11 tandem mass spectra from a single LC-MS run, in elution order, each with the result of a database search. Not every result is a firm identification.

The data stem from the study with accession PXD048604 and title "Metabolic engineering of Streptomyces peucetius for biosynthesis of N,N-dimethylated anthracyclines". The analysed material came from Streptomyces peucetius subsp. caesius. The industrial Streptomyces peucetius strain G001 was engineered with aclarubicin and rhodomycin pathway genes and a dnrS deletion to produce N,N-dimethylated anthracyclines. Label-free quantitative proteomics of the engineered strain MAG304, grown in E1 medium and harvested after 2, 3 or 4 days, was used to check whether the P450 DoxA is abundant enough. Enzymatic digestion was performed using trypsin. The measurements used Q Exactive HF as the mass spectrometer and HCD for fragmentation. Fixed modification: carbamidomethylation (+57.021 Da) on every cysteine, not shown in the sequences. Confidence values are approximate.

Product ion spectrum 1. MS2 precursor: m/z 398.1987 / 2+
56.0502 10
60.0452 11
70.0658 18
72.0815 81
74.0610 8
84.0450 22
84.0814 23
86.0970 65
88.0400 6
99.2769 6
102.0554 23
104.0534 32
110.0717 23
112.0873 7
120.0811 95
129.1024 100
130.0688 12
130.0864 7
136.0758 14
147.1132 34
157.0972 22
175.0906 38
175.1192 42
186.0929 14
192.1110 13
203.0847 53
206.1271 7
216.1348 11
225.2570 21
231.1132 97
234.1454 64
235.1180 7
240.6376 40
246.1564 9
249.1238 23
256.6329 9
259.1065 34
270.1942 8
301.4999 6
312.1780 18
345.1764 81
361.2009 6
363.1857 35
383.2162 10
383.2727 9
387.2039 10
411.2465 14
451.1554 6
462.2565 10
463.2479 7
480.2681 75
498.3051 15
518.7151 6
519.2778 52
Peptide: EFGVESK [fairly high, 90%]
Calculated mass: 794.3810 Da
Bonds covered: 5 of 6
Neutral mass: 794.383 Da
Residues whose order the peaks leave open: E1-F2
Peak assignments:
- y1, 147.11
- y2, 234.15
- y3, 363.19
- y4, 462.26
- y5, 519.28
- y1-H2O, 129.10
- y1-NH3, 130.09
- y2-H2O, 216.13
- y3-H2O, 345.18
- b2-H2O, 259.11
- a1, 102.06
- a2, 249.12
- imm(S), 60.05
- imm(V), 72.08
- imm(E-H2O), 84.05
- imm(K-NH3), 84.08
- imm(F), 120.08

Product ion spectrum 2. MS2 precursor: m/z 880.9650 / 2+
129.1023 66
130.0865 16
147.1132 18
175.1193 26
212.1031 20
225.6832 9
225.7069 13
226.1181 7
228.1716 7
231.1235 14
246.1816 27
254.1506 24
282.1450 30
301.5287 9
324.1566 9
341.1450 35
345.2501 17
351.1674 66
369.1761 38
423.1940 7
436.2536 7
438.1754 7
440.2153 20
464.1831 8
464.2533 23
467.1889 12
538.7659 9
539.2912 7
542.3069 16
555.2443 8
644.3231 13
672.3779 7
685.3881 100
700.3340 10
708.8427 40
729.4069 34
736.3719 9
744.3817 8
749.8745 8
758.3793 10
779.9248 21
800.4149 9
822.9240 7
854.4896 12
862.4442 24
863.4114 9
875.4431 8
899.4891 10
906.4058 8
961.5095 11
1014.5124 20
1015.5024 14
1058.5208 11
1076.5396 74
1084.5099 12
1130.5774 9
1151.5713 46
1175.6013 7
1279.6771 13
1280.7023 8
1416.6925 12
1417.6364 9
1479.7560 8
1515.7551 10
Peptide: unassigned
Neutral mass: 1759.915 Da

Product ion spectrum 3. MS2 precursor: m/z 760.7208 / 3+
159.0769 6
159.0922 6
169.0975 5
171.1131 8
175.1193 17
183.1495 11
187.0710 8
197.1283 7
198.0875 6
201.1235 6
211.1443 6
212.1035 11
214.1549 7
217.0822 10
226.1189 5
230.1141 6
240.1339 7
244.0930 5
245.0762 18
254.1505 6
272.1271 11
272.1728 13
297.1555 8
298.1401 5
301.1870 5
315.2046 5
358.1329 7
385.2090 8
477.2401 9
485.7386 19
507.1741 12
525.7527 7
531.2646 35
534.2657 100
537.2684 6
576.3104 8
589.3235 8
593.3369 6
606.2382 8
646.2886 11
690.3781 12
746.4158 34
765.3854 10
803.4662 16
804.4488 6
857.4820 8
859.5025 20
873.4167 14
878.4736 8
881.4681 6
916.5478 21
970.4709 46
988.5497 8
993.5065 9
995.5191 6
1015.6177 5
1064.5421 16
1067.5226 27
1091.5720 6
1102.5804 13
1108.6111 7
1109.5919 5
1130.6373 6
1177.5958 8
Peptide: unknown
Neutral mass: 2279.141 Da

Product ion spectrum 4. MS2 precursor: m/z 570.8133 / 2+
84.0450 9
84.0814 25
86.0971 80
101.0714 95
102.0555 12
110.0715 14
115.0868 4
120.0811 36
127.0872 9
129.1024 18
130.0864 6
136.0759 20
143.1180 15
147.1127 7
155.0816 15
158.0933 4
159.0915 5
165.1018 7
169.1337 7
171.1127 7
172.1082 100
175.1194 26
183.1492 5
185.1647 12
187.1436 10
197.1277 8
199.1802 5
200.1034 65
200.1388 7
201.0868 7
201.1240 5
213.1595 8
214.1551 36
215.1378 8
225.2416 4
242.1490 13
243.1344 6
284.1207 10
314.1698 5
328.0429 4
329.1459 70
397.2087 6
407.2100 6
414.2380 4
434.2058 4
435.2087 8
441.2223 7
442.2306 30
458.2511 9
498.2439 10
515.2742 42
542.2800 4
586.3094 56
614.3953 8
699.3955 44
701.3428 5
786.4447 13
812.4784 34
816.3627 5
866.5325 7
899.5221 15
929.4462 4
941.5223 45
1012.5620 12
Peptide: unidentified
Neutral mass: 1139.612 Da

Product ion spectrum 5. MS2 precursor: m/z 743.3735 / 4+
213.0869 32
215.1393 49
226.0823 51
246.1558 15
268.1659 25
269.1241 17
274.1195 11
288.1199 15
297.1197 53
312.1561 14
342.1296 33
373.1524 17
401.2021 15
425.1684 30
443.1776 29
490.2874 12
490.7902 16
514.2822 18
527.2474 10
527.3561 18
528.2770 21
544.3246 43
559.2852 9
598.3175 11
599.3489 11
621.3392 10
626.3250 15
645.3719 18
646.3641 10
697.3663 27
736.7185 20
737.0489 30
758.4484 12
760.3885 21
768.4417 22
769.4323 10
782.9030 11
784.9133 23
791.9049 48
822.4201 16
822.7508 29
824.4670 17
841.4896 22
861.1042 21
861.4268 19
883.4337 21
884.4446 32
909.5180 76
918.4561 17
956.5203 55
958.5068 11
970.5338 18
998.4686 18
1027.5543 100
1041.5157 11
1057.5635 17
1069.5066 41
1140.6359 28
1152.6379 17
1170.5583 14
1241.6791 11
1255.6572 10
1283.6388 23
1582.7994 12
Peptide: no confident match
Neutral mass: 2969.465 Da

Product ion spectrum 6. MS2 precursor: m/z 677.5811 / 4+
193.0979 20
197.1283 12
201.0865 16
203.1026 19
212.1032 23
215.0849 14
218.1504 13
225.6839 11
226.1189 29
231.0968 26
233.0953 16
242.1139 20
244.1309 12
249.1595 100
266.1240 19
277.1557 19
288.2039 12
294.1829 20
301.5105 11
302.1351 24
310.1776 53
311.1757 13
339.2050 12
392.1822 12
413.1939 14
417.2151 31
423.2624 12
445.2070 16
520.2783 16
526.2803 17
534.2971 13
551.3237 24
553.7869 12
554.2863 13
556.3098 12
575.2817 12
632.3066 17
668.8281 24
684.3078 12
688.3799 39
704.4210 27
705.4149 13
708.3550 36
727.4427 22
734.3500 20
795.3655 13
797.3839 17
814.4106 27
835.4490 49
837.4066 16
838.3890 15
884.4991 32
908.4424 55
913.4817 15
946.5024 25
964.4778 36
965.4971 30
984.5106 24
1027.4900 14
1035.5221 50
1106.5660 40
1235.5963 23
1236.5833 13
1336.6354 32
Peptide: ITLTGGM(+15.99)EKFDWGIDHRPYSPDR [very low, 35%]; anything else [medium, 65%]
Neutral mass: 2706.295 Da
Peak assignments:
- y6, 734.35
- y8, 1027.49
- b2-H2O, 197.13

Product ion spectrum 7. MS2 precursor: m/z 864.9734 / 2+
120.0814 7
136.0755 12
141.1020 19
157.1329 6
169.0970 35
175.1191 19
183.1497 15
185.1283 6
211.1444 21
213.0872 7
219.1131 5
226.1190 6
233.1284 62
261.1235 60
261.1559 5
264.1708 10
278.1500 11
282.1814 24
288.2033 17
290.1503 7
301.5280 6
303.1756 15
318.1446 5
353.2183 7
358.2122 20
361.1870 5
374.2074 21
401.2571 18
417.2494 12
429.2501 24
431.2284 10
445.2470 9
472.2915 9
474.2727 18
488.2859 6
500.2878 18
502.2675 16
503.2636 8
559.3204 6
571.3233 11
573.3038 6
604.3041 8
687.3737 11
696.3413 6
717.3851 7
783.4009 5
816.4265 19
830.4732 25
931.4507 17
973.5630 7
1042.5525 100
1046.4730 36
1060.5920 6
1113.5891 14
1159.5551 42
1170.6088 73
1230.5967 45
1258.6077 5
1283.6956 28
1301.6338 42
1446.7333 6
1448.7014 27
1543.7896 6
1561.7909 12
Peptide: not identified
Neutral mass: 1727.932 Da
Several fragments fit a peptide of similar m/z: APLFAALDDEQAAELR (2+), giving b2 169.10, y1 175.12, b3 282.18, y2 288.20, b4 429.25, y4 488.29, b5 500.29, y5 559.32, b6 571.32, y6 687.37, y7 816.43, y8 931.45, y9 1046.47, y10 1159.56, y11 1230.60, y12 1301.63, y13 1448.70, y14 1561.79

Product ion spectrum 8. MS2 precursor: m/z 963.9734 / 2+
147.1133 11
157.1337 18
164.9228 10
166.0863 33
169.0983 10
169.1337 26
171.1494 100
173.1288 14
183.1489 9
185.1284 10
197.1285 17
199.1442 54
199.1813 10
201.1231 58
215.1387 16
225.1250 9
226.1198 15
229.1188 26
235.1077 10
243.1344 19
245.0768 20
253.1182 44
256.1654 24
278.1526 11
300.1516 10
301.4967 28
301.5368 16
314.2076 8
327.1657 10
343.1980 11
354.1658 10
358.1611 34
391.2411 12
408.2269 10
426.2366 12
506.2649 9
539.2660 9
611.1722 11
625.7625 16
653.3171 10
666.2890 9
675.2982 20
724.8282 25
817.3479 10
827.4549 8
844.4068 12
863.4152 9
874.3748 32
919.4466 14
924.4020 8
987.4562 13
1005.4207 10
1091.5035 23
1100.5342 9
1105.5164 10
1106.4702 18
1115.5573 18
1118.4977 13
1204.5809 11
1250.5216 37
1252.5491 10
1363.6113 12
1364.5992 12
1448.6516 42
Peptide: no confident match
Neutral mass: 1925.932 Da

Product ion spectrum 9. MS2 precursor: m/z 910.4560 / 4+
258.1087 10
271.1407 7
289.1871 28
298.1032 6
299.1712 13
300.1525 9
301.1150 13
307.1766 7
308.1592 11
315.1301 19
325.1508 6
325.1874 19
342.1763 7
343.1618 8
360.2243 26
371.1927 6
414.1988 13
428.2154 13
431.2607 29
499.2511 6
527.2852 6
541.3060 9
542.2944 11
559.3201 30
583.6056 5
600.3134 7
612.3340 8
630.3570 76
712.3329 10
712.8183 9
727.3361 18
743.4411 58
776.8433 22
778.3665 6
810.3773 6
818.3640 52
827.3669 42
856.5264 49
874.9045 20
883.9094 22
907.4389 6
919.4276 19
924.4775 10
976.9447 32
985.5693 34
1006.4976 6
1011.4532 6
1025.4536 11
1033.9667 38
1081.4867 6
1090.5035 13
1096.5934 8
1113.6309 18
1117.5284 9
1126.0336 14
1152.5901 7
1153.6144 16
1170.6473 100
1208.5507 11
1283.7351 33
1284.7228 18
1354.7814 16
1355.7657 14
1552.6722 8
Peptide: none found
Neutral mass: 3637.795 Da

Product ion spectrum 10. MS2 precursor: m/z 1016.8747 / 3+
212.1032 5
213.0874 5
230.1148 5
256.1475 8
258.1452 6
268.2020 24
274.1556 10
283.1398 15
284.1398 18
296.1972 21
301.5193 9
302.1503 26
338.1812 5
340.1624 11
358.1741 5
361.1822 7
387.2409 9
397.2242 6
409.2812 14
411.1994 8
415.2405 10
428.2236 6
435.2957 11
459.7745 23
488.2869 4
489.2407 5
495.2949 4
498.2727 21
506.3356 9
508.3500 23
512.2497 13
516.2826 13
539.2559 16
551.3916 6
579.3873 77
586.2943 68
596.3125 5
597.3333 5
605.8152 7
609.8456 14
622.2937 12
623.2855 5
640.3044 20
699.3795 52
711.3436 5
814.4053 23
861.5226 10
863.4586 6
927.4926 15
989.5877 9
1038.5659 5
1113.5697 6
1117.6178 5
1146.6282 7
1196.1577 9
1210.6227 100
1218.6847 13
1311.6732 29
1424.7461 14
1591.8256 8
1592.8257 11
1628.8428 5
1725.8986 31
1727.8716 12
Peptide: no peptide assigned
Neutral mass: 3047.602 Da

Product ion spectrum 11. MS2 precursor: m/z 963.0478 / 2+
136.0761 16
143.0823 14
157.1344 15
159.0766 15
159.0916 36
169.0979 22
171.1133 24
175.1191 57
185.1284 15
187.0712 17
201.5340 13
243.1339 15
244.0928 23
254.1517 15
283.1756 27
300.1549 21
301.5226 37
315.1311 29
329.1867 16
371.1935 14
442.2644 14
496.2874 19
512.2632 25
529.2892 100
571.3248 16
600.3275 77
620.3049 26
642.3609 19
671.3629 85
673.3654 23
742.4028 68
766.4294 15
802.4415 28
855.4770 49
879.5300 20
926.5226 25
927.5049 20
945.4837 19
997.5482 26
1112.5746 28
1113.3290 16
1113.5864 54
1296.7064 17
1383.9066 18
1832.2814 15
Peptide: none found
Neutral mass: 1924.081 Da
Several fragments fit a peptide of similar m/z: AVIGTFAAATQQDAQDAIDAALAAAPAWR (3+), giving b2 171.11, y1 175.12, b5 442.26, y4 529.29, y5 600.33, y6 671.36, y7 742.40, b9 802.44, y9 926.52, y13 1296.71